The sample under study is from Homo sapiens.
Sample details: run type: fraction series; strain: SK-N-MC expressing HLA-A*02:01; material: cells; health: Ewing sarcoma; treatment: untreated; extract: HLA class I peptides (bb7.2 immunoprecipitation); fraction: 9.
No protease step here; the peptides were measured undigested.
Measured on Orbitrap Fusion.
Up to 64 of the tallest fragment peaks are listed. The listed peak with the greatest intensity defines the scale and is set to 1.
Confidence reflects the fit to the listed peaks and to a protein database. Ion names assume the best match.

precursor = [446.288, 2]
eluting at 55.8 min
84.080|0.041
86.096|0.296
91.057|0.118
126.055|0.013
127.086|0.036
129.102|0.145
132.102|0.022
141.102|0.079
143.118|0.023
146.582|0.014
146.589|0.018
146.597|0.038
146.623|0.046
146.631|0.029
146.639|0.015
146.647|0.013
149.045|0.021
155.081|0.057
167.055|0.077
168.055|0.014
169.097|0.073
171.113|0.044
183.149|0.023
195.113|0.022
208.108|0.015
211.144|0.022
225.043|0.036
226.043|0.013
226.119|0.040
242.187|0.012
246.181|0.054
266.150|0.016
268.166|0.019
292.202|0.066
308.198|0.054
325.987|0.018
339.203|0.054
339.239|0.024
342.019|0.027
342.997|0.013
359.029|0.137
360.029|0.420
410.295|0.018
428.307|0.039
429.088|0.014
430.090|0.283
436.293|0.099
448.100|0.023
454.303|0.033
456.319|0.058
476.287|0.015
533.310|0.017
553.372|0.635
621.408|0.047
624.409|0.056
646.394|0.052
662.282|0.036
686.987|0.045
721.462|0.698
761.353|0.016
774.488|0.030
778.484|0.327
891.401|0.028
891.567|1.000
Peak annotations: 246.181: y2, 456.319: y4, 553.372: y5, 624.409: y6, 721.462: y7, 778.484: y8, 171.113: b2, 268.166: b3, 339.203: b4, 533.310: b6, 646.394: b7, 774.488: b8, 143.118: a2, 891.567: precursor, 127.086: internal-GP-CO, 141.102: internal-PA-CO, 155.081: internal-GP, 169.097: internal-PA, 183.149: internal-PL-CO, 195.113: internal-PP, 211.144: internal-PL, 226.119: internal-GPA, 242.187: internal-LK, 266.150: internal-PAP, 308.198: internal-PPL, 339.239: internal-PLK, 436.293: internal-PPLK, 476.287: internal-PAPPL, 84.080: K-NH3 immonium, 86.096: L/I immonium
Top hit: IGPAPPLKV
Confidence: high
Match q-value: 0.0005 | From protein: Multifunctional protein CAD (CAD, P27708) | Species: Homo sapiens | Measured neutral mass: 890.561 Da | Order taken from the database: none